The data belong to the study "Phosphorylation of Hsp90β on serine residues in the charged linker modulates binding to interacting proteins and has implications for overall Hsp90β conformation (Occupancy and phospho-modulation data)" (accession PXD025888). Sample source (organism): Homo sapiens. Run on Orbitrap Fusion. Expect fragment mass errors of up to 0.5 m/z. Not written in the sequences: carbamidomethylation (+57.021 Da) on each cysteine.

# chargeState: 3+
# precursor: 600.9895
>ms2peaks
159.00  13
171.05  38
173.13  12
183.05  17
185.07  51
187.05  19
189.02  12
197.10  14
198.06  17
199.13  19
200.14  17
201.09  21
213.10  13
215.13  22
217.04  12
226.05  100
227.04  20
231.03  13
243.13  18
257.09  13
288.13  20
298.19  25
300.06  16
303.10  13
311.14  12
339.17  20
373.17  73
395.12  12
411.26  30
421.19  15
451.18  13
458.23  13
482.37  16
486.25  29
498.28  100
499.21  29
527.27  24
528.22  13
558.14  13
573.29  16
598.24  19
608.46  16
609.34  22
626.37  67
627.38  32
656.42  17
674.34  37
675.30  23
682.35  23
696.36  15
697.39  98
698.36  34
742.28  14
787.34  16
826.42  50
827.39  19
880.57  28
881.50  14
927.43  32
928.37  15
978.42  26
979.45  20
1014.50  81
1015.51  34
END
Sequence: LGMPQFLSTEAQSLLR(+10.01) - 0.99
Molecular formula: C73[13C]6H131N17[15N]4O24S | Error: -0.7 ppm | Explained intensity: 49% | Precursor neutral mass: 1799.947 Da | Residues the ladder does not order: L1-G2, M3-Q5
Annotation:
185.07 → y1+
298.19 → y2+
411.26 → y3+
498.28 → y4+
626.37 → y5+
697.39 → y6+
826.42 → y7+
927.43 → y8+
1014.50 → y9+
171.05 → b2+
527.27 → b5+
674.34 → b6+
787.34 → b7+
609.34 → y5-NH3+
499.21 → y4+ isotope
627.38 → y5+ isotope
698.36 → y6+ isotope
827.39 → y7+ isotope
928.37 → y8+ isotope
1015.51 → y9+ isotope